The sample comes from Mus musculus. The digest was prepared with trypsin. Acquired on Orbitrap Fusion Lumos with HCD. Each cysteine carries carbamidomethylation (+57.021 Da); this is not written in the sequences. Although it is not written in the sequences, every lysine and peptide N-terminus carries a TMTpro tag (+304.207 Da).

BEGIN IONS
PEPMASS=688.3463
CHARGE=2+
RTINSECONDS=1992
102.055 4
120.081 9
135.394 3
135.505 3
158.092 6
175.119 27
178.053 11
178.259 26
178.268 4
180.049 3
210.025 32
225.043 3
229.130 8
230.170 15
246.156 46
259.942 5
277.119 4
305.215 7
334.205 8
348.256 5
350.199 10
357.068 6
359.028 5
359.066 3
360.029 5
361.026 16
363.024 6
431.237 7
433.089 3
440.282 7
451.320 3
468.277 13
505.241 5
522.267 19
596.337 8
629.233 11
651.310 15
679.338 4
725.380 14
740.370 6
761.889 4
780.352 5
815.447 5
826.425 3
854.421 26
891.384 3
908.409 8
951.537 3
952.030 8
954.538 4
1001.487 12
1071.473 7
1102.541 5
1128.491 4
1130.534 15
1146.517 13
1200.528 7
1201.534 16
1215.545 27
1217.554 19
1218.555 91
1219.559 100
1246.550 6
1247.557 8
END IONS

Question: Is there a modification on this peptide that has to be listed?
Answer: None.

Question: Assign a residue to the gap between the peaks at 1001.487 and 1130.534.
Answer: The residue mass of glutamate (E) is 129.043, which matches the gap of 129.047.

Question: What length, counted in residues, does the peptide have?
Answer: The peptide is 8 residues long.

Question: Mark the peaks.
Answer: Imm-E at 102.055 | Imm-F at 120.081 | y1-NH3 at 158.092 | y1 at 175.119 | y2-NH3 at 229.130 | y2 at 246.156 | tag ion at 305.215 | a1 at 440.282 | b1 at 468.277 | y4-NH3 at 505.241 | y4 at 522.267 | b2 at 596.337 | y5 at 651.310 | precursor-H2O++ at 679.338 | b3 at 725.380 | y6 at 780.352 | a4 at 826.425 | b4 at 854.421 | y7-NH3 at 891.384 | y7 at 908.409 | b5 at 1001.487 | a6 at 1102.541 | b6 at 1130.534

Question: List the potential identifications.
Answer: YQEEFEAR
Confidence: 99%

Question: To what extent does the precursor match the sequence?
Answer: m/z calculated: 688.3443. Resulting error: +2.9 ppm.